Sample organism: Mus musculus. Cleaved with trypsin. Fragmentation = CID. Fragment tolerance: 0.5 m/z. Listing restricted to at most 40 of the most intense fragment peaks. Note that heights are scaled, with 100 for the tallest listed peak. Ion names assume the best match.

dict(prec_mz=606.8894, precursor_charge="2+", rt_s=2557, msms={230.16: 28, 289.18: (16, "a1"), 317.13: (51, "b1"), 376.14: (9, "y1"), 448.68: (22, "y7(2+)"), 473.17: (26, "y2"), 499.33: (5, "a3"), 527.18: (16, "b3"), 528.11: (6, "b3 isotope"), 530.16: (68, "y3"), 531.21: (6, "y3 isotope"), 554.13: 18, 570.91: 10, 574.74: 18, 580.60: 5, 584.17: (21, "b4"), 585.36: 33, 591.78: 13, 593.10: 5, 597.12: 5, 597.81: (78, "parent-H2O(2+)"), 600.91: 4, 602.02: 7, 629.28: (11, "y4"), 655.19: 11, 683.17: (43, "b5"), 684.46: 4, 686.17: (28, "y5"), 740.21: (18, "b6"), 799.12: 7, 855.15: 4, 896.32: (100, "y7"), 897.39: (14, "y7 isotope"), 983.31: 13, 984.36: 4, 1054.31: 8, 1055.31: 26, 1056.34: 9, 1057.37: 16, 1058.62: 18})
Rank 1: (tmt)-SPLGVGPK(tmt) - 0.99
Chemical formula: C50[13C]8H99N11[15N]2O14
Precursor mass error: -0.1 ppm
Backbone bonds with an ion: 6 of 7
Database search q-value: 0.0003
From protein: Microtubule cross-linking factor 3 (Mtcl3, Q6NZL0)
Measured neutral mass: 1211.764 Da
Stretches of unproven order: P2-L3